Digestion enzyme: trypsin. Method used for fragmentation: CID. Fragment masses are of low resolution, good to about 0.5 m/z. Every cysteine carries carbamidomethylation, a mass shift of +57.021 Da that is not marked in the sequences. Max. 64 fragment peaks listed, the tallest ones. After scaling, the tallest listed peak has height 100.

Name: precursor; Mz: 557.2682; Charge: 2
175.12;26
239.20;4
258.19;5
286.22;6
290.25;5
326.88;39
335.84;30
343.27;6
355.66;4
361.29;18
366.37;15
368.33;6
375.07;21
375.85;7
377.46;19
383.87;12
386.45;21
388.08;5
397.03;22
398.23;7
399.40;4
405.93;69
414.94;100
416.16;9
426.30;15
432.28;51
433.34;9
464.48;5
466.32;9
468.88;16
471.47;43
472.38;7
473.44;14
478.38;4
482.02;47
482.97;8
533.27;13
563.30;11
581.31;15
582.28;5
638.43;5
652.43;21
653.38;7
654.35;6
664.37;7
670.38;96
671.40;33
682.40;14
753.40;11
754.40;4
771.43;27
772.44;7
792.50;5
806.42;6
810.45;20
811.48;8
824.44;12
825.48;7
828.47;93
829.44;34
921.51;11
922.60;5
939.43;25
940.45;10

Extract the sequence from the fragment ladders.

The precursor at m/z 557.2682 with charge 2+ has a neutral mass of 1112.522 Da.

Take water plus a proton (19.018) as the start and read the y series from the C-terminus:
y1 175.12: +156.10 = R
y2 290.25: +115.13 = D
y3 361.29: +71.04 = A
y4 432.28: +70.99 = A
y5 533.27: +100.99 = T
y6 670.38: +137.11 = H
y7 771.43: +101.05 = T
y8 828.47: +57.04 = G
Delta (MH+ - last y): 285.06 = tentatively E + R, or V + W, order unknown

From the N-terminus, the b series, with one proton (1.007) as its origin:
b(n) 286.22: +285.21 = tentatively E + R, or V + W, order unknown
b(n) 581.31: +295.09 = a stretch of undetermined residues
b(n) 682.40: +101.09 = T
b(n) 753.40: +71.00 = A
b(n) 824.44: +71.04 = A
b(n) 939.43: +114.99 = D
From the last b ion to the whole peptide (MH+ - H2O): 156.09 = R

Combined: [gap 285.21]GTHTAADR. These steps give only the mass of each gap.

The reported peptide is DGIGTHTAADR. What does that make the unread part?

DGI weighs 285.132, for the gap of 285.21.
The peptide's calculated mass is 1112.521 Da.

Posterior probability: 99%
Ions assigned: 175.12 y1, 258.19 a3, 286.22 b3, 290.25 y2, 335.84 y6++, 361.29 y3, 377.46 b8++ or y7-H2O++, 386.45 y7++, 414.94 y8++, 426.30 b5-H2O, 432.28 y4, 433.34 y4 isotope, 471.47 y9++, 533.27 y5, 563.30 b6-H2O, 581.31 b6, 582.28 b6 isotope, 664.37 b7-H2O, 670.38 y6, 671.40 y6 isotope, 682.40 b7, 753.40 b8, 771.43 y7, 772.44 y7 isotope, 806.42 b9-H2O, 810.45 y8-H2O, 811.48 y8-H2O isotope, 824.44 b9, 825.48 b9 isotope, 828.47 y8, 829.44 y8 isotope, 921.51 b10-H2O, 922.60 b10-H2O isotope, 939.43 b10, 940.45 b10 isotope